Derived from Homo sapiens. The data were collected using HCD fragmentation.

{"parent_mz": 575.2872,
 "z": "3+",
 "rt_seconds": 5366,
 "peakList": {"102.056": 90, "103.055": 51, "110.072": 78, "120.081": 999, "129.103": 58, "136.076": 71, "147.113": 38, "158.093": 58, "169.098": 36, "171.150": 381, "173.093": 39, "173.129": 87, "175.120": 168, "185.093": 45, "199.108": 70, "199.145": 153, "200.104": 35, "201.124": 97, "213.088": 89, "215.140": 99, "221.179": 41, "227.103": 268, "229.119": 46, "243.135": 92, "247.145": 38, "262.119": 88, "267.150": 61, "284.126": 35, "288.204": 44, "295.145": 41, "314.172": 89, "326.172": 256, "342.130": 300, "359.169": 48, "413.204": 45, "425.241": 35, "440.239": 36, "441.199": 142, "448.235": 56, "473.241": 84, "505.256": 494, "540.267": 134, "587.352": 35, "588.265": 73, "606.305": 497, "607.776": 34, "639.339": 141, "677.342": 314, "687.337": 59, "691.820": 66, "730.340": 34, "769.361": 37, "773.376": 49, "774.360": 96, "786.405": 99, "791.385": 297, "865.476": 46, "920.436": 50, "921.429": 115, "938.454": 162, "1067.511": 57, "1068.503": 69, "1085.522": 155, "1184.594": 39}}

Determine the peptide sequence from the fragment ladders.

Precursor m/z = 575.2872, charge = 3+, neutral mass = 1722.840 Da.

Reading from the C-terminal end, the y series starts at water plus a proton (19.018):
y1 175.120: +156.102 = R
y2 288.204: +113.084 = L/I
y3 448.235: +160.031 = C(+57.02)
y4 505.256: +57.021 = G
y5 606.305: +101.049 = T
y6 677.342: +71.037 = A
y7 791.385: +114.043 = N
y8 938.454: +147.069 = F
y9 1085.522: +147.068 = F
y10 1184.594: +99.072 = V
Taking the last y ion from MH+ leaves 539.25 = residues not identified by this step

The b-ion series, read from the N-terminus, with a start of 1.007 (one proton):
b2 199.145: +198.138 = a mass that would fit V + V
b3 314.172: +115.027 = D
b5 540.267: +226.095 = a gap that fits E + P (order open)
b6 639.339: +99.072 = V
b7 786.405: +147.066 = F

Putting the steps together: [gap 198.138]D[gap 226.095]VFFNATGC(cam)LR. This is not a full sequence. Leu and Ile weigh the same, so both are written L.

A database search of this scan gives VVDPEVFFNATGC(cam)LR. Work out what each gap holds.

The gap of 198.138 is VV, calculated 198.137.
The gap of 226.095 is PE, calculated 226.095.
The whole peptide comes to 1722.840 Da, against 1722.840 measured.

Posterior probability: 0.99
Labelled peaks: 102.056 E immonium; 120.081 F immonium; 158.093 y1-NH3; 171.150 a2; 173.093 int. AT; 175.120 y1; 185.093 int. DP-CO; 199.108 int. PE-CO; 199.145 b2; 201.124 int. EV-CO; 213.088 int. DP; 227.103 int. PE; 229.119 int. EV; 247.145 int. VF; 262.119 int. FN; 288.204 y2; 295.145 y5-NH3 2+; 314.172 b3; 326.172 int. PEV; 342.130 int. DPE; 441.199 int. VDPE; 448.235 y3; 473.241 int. PEVF; 505.256 y4; 540.267 b5; 606.305 y5; 639.339 b6; 677.342 y6; 773.376 y7-H2O; 774.360 y7-NH3; 786.405 b7; 791.385 y7; 920.436 y8-H2O; 921.429 y8-NH3; 938.454 y8; 1067.511 y9-H2O; 1068.503 y9-NH3; 1085.522 y9; 1184.594 y10